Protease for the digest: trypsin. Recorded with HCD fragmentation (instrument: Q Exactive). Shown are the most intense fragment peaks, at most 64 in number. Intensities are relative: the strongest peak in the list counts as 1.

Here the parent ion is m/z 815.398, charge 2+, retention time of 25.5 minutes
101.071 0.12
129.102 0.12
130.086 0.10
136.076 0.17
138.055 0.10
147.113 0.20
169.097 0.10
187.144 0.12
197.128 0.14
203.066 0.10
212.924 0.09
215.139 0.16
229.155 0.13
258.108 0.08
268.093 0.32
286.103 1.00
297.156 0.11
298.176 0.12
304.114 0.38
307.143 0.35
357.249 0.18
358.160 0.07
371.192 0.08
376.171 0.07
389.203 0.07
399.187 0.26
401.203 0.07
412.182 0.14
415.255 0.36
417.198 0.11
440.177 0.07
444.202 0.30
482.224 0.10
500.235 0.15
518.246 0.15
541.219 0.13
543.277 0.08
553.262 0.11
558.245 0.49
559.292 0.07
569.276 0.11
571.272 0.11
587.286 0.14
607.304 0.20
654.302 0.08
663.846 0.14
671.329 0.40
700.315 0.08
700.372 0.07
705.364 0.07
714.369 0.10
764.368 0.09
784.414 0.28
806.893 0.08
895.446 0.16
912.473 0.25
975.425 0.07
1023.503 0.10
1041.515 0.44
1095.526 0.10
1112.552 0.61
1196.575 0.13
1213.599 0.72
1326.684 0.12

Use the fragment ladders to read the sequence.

The neutral mass of the precursor (m/z 815.398, 2+) is 1628.781 Da.

From a start of water plus a proton (19.018), the y ions read from the C-terminal end:
y1 147.113: +128.095 = K
y2 307.143: +160.030 = C(+57.02)
y3 444.202: +137.059 = H
y4 558.245: +114.043 = N
y5 671.329: +113.084 = L/I
y6 784.414: +113.085 = L/I
y7 912.473: +128.059 = Q
y8 1041.515: +129.042 = E
y9 1112.552: +71.037 = A
y10 1213.599: +101.047 = T
y11 1326.684: +113.085 = L/I
End of the y ladder to MH+: 303.10 = a gap (residues unknown)

The b ions, taken from the N-terminus, build up from a proton (1.007):
b2 203.066: +202.059 = a gap that fits A + M, or D + S (order open)
b3 304.114: +101.048 = T
b4 417.198: +113.084 = L/I
b5 518.246: +101.048 = T

Partial sequence: [202.059 Da]TLTAEQLLNHC(cam)K. L = Leu or Ile.

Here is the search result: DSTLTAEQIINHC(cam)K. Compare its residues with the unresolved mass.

202.059 Da is DS, whose residues add up to 202.059.
Calculated mass 1628.783 Da; observed 1628.781 Da.

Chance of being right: 0.99
Fragment matches: 147.113 is y1, 307.143 is y2, 444.202 is y3, 558.245 is y4, 671.329 is y5, 784.414 is y6, 912.473 is y7, 1041.515 is y8, 1112.552 is y9, 1213.599 is y10, 607.304 is y10++, 1326.684 is y11, 663.846 is y11++, 714.369 is y12++, 203.066 is b2, 304.114 is b3, 417.198 is b4, 518.246 is b5, 129.102 is y1-H2O, 130.086 is y1-NH3, 541.219 is y4-NH3, 654.302 is y5-NH3, 895.446 is y7-NH3, 1023.503 is y8-H2O, 1095.526 is y9-NH3, 1196.575 is y10-NH3, 705.364 is y12-H2O++, 286.103 is b3-H2O, 399.187 is b4-H2O, 500.235 is b5-H2O, 571.272 is b6-H2O, 700.315 is b7-H2O, 389.203 is a4, 806.893 is parent-NH3++, 187.144 is internal TL-CO, 197.128 is internal TL-H2O, 215.139 is internal TL, 258.108 is internal EQ, 371.192 is internal EQI, 101.071 is imm(Q)